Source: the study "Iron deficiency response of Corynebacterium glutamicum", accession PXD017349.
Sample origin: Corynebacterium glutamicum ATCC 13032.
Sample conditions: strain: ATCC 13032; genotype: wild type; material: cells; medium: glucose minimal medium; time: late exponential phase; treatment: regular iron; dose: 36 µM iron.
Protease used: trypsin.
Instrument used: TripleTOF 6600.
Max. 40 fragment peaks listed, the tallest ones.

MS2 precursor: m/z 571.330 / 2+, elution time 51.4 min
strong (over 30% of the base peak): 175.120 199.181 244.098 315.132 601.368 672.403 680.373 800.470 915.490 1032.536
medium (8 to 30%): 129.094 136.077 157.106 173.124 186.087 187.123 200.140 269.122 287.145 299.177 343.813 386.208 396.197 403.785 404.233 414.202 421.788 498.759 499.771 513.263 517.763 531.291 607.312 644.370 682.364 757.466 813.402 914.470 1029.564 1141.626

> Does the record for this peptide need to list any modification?
No.

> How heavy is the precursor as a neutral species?
1140.645 Da, from (m/z − 1.00728) × 2.

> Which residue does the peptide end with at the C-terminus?
Arginine, R.

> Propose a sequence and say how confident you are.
{"LLDGAAVVVER": "high, 99%"}

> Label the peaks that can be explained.
y1	175.12
y5	601.37
y6	672.40
y8	800.47
y9	915.49
y3-NH3	386.21
a2	199.18
int(DGAA)	315.13

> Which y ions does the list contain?
y1, y5, y6, y8 and y9.

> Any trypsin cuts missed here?
Zero.